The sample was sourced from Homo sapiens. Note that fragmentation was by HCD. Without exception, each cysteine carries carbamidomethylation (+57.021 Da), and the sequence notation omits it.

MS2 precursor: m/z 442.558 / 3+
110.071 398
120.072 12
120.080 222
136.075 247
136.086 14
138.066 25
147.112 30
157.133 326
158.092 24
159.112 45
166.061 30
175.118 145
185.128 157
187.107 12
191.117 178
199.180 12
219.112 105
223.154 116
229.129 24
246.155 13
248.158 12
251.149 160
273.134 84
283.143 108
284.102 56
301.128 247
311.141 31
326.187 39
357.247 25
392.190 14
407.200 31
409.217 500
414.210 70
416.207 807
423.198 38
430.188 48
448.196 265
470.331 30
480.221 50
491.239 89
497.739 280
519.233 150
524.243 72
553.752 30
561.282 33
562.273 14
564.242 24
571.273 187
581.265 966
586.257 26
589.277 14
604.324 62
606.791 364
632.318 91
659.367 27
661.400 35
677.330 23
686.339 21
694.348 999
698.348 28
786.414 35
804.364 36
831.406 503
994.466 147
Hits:
- IAFYHLGDYAR	99%
Formula: C63H88N16O16
Calculated mass: 1324.6564 Da
Order not fixed by the main ion series: none
Assignments:
imm. H: 110.071
imm. F: 120.080
imm. Y: 136.075
a2: 157.133
y1-17: 158.092
y1: 175.118
b2: 185.128
internal-AF-28: 191.117
internal-AF: 219.112
internal-HL-28: 223.154
y2-17: 229.129
y2: 246.155
internal-HL: 251.149
internal-YH-28: 273.134
internal-YH: 301.128
y3-17: 392.190
y7-18^2: 407.200
y3: 409.217
internal-YHL: 414.210
y7^2: 416.207
internal-HLGD: 423.198
internal-FYH: 448.196
y8^2: 497.739
internal-AFYH: 519.233
y4: 524.243
internal-FYHL: 561.282
y5-17: 564.242
y9^2: 571.273
y5: 581.265
a5: 604.324
y10^2: 606.791
b5: 632.318
y6: 694.348
y7: 831.406
y8: 994.466